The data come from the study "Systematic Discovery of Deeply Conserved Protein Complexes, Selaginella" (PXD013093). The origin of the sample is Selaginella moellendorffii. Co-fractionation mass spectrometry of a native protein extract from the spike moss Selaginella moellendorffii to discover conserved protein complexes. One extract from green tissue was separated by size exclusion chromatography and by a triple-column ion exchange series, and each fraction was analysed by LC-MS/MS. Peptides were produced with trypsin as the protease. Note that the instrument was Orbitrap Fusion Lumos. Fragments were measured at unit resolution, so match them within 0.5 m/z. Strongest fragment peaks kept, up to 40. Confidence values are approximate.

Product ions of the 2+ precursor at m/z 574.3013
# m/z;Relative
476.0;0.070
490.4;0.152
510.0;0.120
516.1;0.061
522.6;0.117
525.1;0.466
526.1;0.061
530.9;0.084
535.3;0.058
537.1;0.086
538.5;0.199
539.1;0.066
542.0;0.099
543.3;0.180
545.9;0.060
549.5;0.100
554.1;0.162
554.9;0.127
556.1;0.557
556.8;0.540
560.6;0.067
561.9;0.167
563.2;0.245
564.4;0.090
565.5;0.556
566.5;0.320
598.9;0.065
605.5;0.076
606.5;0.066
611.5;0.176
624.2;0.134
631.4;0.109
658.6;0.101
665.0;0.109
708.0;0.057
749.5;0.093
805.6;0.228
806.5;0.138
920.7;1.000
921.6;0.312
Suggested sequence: VKDSIDNQTK - 0.99
PTMs: none; Mass error: -0.0 ppm; Matched intensity: 41%; Cleavages seen: 5 of 9; Precursor neutral mass: 1146.588 Da; Residues the ladder does not order: S4-I5, N7-K10
Labelled peaks:
490.4 y4
605.5 y5
805.6 y7
920.7 y8
525.1 y9++
658.6 b6
516.1 y9-H2O++
565.5 parent-H2O++
806.5 y7 13C
921.6 y8 13C